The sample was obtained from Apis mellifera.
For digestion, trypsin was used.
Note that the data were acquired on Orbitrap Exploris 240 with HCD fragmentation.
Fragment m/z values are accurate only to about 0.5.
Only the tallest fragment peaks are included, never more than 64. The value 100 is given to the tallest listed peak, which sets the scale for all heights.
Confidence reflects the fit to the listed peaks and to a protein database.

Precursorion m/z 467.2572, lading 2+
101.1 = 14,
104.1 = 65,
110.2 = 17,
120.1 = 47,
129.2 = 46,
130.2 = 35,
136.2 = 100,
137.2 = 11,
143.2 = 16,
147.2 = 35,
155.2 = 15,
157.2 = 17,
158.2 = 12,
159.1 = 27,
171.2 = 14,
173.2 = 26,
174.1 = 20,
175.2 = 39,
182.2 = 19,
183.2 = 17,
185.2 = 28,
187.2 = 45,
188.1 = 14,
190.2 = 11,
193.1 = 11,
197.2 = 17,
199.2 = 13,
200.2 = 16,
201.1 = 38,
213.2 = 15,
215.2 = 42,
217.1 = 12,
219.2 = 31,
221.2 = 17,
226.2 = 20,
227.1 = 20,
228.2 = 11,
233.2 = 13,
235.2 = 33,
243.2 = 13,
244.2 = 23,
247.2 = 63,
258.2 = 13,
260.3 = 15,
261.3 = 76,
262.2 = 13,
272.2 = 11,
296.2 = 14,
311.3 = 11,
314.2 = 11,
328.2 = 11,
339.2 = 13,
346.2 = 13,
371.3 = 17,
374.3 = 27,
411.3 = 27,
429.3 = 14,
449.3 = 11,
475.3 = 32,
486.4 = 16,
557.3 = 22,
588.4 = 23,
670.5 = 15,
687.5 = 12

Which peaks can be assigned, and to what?
y2 (261.3), b2 (247.2), y1-H2O (129.2), y1 (147.2), y4 (475.3), a2 (219.2), y3 (374.3), y2-NH3 (244.2), y5 (588.4), y6-NH3 (670.5), b3 (346.2), y2-H2O (243.2), y6 (687.5), b3-H2O (328.2)

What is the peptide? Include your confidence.
1. MDVITINK: 99%

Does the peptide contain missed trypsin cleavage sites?
No.